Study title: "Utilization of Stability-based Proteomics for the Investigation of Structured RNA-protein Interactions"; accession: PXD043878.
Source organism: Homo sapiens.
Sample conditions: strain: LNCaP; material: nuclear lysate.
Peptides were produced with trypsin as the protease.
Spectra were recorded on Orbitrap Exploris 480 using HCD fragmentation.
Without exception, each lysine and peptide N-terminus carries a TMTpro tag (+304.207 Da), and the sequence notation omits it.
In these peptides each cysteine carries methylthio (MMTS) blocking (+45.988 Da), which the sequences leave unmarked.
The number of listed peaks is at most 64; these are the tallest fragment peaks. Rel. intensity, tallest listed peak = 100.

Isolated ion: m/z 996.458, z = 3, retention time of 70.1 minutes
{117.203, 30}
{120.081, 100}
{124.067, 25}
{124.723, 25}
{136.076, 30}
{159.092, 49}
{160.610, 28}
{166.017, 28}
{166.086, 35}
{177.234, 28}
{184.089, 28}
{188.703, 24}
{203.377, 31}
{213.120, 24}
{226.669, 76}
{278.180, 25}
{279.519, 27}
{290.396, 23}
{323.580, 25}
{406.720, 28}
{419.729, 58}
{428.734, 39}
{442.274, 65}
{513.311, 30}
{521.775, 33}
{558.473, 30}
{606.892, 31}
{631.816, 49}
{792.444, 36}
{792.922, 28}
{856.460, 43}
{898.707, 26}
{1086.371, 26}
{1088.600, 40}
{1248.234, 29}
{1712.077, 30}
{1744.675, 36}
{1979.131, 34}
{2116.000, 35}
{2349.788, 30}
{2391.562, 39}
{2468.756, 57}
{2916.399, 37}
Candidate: HAQGGTWYGVDINNEDIADNFEAF
Posterior probability: 90%
PTMs: only the fixed ones
Elemental formula: C127[13C]7H188N32[15N]2O44
Calculated mass: 2986.3694 Da
Explained intensity: 34%
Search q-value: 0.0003
Protein: T-complex protein 1 subunit eta (CCT7, Q99832)
Protein positions: 468-491
Measured neutral mass: 2986.352 Da
Specificity: one end was not made by the enzyme
Fragment assignments:
{117.203, 30} (none)
{120.081, 100} (F immonium)
{124.067, 25} (none)
{124.723, 25} (none)
{136.076, 30} (Y immonium)
{159.092, 49} (W immonium)
{160.610, 28} (none)
{166.017, 28} (none)
{166.086, 35} (y1)
{177.234, 28} (none)
{184.089, 28} (none)
{188.703, 24} (none)
{203.377, 31} (none)
{213.120, 24} (none)
{226.669, 76} (none)
{278.180, 25} (none)
{279.519, 27} (none)
{290.396, 23} (none)
{323.580, 25} (none)
{406.720, 28} (none)
{419.729, 58} (b6-18(2+))
{428.734, 39} (b6(2+))
{442.274, 65} (b1)
{513.311, 30} (b2)
{521.775, 33} (b7(2+))
{558.473, 30} (none)
{606.892, 31} (none)
{631.816, 49} (b9(2+))
{792.444, 36} (none)
{792.922, 28} (none)
{856.460, 43} (b6)
{898.707, 26} (none)
{1086.371, 26} (none)
{1088.600, 40} (none)
{1248.234, 29} (none)
{1712.077, 30} (none)
{1744.675, 36} (none)
{1979.131, 34} (none)
{2116.000, 35} (none)
{2349.788, 30} (none)
{2391.562, 39} (none)
{2468.756, 57} (none)
{2916.399, 37} (none)